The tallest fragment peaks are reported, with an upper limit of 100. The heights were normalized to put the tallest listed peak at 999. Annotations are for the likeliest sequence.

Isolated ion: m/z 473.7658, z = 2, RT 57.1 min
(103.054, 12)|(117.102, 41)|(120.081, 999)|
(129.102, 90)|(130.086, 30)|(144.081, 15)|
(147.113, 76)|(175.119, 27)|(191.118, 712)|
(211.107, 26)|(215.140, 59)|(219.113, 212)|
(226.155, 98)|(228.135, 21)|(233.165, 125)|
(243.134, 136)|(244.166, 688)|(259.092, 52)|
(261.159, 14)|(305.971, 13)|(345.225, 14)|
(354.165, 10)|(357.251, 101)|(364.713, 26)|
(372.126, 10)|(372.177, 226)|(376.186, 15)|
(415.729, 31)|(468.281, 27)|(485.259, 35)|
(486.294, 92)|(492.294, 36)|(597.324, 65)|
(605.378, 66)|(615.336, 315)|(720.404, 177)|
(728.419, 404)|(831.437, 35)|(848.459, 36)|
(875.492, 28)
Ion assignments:
y1 +K: 147.113
y2 +P: 244.166
y3 +L: 357.251
y4 +E: 486.294
y5 +E: 615.336
y6 +I: 728.419
y6^2: 364.713
y7 +F: 875.492
b2 +AF: 219.113
y1-H2O: 129.102
y1-NH3: 130.086
y2-H2O: 226.155
y4-H2O: 468.281
y5-H2O: 597.324
a2: 191.118
IE-CO internal: 215.140
FI-CO internal: 233.165
IE internal: 243.134
EE internal: 259.092
FI internal: 261.159
IEE-H2O internal: 354.165
IEE internal: 372.177
IEEL internal: 485.259
immonium F: 120.081
Putative peptide: AFIEELPK
ID confidence: near certain, 99%
PTMs: none; Intensity explained: 89%; Bonds covered: 7 of 7; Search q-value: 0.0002; Source protein: DNA gyrase subunit A (gyrA, Q18C90); Position in protein: 245-252; Organism: Clostridioides difficile; Precursor neutral mass: 945.517 Da; Order taken from the database: none

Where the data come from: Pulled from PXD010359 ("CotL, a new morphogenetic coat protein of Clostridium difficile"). Sample from Clostridioides difficile 630. The sample: strain: 630; material: spores; extract: total spore proteins, urea 8 M. Protein digestion was performed with trypsin. Instrument: Q Exactive HF (fragmentation by HCD).